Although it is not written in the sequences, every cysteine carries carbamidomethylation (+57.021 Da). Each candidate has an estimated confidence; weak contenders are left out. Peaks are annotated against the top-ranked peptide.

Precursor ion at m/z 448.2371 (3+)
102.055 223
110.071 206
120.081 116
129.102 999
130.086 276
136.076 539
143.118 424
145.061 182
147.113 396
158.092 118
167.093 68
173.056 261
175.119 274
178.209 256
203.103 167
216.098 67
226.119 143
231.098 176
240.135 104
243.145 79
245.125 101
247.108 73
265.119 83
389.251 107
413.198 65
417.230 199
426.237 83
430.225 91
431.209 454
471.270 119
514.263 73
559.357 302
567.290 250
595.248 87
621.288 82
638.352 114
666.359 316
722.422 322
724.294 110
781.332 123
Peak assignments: no assignments
Best hit: none found
Measured neutral mass: 1341.689 Da

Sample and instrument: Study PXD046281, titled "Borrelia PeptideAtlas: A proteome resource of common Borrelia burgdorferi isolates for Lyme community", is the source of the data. The analysed material came from Borreliella burgdorferi. Sample conditions: run type: fraction series; strain: B31-5A4; extract: total proteome, high pH reversed-phase fractionation; fraction: fraction 8.